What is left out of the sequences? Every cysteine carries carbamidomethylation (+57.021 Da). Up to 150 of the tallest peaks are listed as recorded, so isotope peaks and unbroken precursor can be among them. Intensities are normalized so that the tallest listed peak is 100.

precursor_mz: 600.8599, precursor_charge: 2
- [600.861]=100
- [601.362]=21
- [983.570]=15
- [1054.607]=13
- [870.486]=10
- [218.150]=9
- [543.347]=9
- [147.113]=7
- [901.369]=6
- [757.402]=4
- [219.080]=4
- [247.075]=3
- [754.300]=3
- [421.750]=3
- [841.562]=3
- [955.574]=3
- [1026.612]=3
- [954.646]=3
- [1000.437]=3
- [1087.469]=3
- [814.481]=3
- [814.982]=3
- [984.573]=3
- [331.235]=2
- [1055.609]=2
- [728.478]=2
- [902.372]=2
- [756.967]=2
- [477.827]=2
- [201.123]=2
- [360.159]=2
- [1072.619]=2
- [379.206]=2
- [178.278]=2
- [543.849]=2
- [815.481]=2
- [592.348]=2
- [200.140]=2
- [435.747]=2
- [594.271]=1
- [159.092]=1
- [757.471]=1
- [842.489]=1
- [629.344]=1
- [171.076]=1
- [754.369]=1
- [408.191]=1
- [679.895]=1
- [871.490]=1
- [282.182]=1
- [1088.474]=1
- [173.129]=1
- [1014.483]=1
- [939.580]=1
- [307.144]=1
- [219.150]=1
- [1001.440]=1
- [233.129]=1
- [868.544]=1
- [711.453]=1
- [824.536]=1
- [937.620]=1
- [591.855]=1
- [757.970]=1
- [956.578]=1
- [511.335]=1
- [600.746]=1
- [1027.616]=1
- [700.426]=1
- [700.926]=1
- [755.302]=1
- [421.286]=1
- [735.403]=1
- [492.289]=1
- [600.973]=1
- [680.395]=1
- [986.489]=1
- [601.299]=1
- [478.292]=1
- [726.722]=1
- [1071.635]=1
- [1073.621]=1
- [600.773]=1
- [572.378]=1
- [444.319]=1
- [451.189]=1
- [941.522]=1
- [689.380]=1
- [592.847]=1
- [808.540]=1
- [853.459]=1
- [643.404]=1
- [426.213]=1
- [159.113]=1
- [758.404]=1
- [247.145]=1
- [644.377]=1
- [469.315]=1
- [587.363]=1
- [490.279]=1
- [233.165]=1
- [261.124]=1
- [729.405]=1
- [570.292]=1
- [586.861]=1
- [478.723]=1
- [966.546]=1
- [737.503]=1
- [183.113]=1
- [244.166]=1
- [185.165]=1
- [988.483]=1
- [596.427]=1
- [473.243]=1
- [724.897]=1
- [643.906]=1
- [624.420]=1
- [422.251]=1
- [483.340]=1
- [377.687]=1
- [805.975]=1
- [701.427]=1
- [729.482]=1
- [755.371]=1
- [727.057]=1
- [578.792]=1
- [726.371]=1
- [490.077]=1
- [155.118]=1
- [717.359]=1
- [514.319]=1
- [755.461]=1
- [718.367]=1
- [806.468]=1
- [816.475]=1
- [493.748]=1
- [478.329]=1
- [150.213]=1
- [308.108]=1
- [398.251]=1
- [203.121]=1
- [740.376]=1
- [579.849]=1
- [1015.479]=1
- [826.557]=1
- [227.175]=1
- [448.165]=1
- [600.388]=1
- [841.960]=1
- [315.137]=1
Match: DMLIRQLLAK (99%)
Molecular formula: C53H97N15O14S; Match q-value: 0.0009; Order not shown by the fragments: none
Fragment matches: 147.113 is y_1; 218.150 is y_2; 331.235 is y_3; 444.319 is y_4; 572.378 is y_5; 728.478 is y_6; 841.562 is y_7; 421.286 is y_7++; 954.646 is y_8; 477.827 is y_8++; 543.347 is y_9++; 247.075 is b_2; 360.159 is b_3; 473.243 is b_4; 629.344 is b_5; 757.402 is b_6; 379.206 is b_6++; 870.486 is b_7; 435.747 is b_7++; 983.570 is b_8; 492.289 is b_8++; 1054.607 is b_9; 200.140 is y_2-H2O; 201.123 is y_2-NH3; 711.453 is y_6-NH3; 824.536 is y_7-NH3; 937.620 is y_8-NH3; 469.315 is y_8-NH3++; 740.376 is b_6-NH3; 853.459 is b_7-NH3; 966.546 is b_8-NH3; 219.080 is a_2; 729.405 is a_6; 842.489 is a_7; 955.574 is a_8; 1026.612 is a_9; 591.855 is p-H2O++; 592.348 is p-NH3++; 600.861 is p++; 227.175 is int(LI); 398.251 is int(IRQ); 511.335 is int(LIRQ); 514.319 is int(MLIR); 478.329 is y_8++ isotope; 543.849 is y_9++ isotope; 592.847 is p-NH3++ isotope; 601.362 is p++ isotope; 729.482 is y_6 isotope; 758.404 is b_6 isotope; 871.490 is b_7 isotope; 956.578 is a_8 isotope; 984.573 is b_8 isotope; 1027.616 is a_9 isotope; 1055.609 is b_9 isotope

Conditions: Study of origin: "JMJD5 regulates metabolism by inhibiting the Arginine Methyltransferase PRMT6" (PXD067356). Species listed for the study: Homo sapiens and Mus musculus. Experimental condition: genotype: JMJD5 wild type. Protease for the digest: trypsin. Spectra were acquired by HCD fragmentation; the instrument was Orbitrap Fusion Lumos.